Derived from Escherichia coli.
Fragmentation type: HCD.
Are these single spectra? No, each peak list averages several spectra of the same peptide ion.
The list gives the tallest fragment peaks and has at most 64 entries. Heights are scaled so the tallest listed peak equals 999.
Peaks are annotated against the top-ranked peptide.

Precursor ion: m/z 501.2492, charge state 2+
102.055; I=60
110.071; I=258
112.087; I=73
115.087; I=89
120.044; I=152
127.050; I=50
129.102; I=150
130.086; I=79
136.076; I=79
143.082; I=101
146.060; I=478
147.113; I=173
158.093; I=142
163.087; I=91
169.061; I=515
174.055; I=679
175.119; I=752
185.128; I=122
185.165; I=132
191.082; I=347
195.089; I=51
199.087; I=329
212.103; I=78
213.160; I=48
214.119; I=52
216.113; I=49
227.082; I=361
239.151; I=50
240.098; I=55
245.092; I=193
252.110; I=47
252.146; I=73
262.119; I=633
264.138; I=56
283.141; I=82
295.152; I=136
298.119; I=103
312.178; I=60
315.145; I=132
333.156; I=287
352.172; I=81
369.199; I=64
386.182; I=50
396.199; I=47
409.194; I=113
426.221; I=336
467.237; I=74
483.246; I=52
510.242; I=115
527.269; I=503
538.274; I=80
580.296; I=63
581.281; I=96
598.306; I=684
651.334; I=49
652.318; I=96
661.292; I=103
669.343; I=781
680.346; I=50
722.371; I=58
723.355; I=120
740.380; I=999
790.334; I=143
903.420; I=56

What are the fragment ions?
y1 +R = 175.119 | y2 +H = 312.178 | y3 +G = 369.199 | y4 +G = 426.221 | y5 +T = 527.269 | y5++ = 264.138 | y6 +A = 598.306 | y7 +A = 669.343 | y8 +A = 740.380 | b2 +AW(kyn) = 262.119 | b3 +A = 333.156 | y1-NH3 = 158.093 | y2-NH3 = 295.152 | y3-NH3 = 352.172 | y4-NH3 = 409.194 | y5-NH3 = 510.242 | y6-H2O = 580.296 | y6-NH3 = 581.281 | y7-H2O = 651.334 | y7-NH3 = 652.318 | y8-H2O = 722.371 | y8-NH3 = 723.355 | b3-H2O = 315.145 | b4-H2O = 386.182 | internal-AA-CO = 115.087 | internal-AA = 143.082 | internal-GH = 195.089 | internal-AAA = 214.119 | internal-GGH = 252.110 | Imm-H = 110.071 | Imm-R-NH3 = 112.087

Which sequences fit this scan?
AW(kyn)AAATGGHR
Posterior probability: 99%
Runners-up: n/a